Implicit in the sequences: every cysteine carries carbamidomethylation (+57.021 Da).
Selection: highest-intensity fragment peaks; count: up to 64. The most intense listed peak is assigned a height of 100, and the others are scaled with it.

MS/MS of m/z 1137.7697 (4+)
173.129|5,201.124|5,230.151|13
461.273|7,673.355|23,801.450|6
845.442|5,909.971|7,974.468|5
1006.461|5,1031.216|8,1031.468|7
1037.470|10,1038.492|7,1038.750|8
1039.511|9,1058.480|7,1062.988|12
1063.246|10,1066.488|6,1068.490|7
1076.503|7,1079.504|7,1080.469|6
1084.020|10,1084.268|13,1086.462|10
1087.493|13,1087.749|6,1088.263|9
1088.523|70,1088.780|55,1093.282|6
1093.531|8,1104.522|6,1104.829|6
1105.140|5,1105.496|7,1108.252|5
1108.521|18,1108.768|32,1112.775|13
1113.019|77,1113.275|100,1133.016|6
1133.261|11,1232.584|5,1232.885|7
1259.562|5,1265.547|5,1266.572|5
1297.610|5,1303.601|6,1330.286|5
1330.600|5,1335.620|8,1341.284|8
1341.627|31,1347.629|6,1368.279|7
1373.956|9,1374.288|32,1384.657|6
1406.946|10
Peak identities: 461.273 (y4), 673.355 (y6 +PD), 801.450 (y7 +K), 1341.627 (y11), 201.124 (b2 +VT), 845.442 (b15^2+), 909.971 (b16^2+ +E), 173.129 (a2), 1112.775 (prec-98^4+), 1133.016 (prec-17^4+), 1113.019 (prec-98^4+ isotope), 1113.275 (prec-98^4+ 2nd isotope), 1133.261 (prec-17^4+ isotope)
Interpretation: VTKPDLVHQEAVDKEESYES(+79.97)SGEHESLTMES(+79.97)LKPDEGKK with an M+2 precursor
ID confidence: very low
Next best: VTKPDLVHQEAVDKEESYESSGEHES(+79.97)LTMES(+79.97)LKPDEGKK with an M+2 precursor (very low); VTKPDLVHQEAVDKEESYESS(+79.97)GEHESLTMES(+79.97)LKPDEGKK with an M+2 precursor (very low); VTKPDLVHQEAVDKEES(+79.97)YESSGEHESLTMES(+79.97)LKPDEGKK with an M+2 precursor (very low)

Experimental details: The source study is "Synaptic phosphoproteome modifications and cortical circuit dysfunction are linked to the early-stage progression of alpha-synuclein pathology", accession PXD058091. Derived from Mus musculus. Experimental condition: strain: C57; material: sensorimotor cortex homogenate; treatment: alpha-synuclein preformed fibrils; time: 3 months post-injection; extract: phosphopeptide enrichment (PolyMAC). The proteins underwent trypsin digestion. For these measurements the instrument was Orbitrap Fusion Lumos and fragmentation was done by HCD.